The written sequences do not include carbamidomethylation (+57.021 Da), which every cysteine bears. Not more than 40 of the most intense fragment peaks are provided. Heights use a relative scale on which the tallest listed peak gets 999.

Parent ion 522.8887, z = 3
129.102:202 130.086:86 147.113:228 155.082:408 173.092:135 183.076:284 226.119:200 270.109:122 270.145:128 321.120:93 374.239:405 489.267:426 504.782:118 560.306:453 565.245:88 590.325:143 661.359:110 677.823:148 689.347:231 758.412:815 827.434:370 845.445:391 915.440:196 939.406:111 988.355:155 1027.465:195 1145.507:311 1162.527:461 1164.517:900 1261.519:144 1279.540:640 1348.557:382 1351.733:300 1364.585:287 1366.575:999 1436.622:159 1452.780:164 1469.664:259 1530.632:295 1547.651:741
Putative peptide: EASDPQPEEADGGLK, carrying an aluminium ion in place of three protons (+23.958 Da) at an undetermined site [90%]
Species: Homo sapiens
Fragment ions: [(147.113, "y(1)"), (374.239, "y(4)"), (489.267, "y(5)"), (560.306, "y(6)"), (689.347, "y(7)"), (939.406, "y(9)"), (1164.517, "y(11)"), (1279.540, "y(12)"), (1366.575, "y(13)"), (129.102, "y(1)-H2O"), (130.086, "y(1)-NH3"), (1261.519, "y(12)-H2O"), (1348.557, "y(13)-H2O"), (183.076, "b(2)-H2O"), (270.109, "b(3)-H2O"), (173.092, "a(2)"), (226.119, "int. PQ")]

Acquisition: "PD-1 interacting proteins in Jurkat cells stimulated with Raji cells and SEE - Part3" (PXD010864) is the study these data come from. Origin (species): Homo sapiens. Conditions of this sample: strain: Jurkat T cells with Raji B cells; material: cell lysate; extract: Strep-Tactin affinity purification of PD-1 complexes. The enzyme used for digestion was trypsin. MS/MS acquired on Orbitrap Fusion Lumos. These are deconvoluted peaks, so an ion of higher charge, the precursor included, can appear at its 1+ m/z.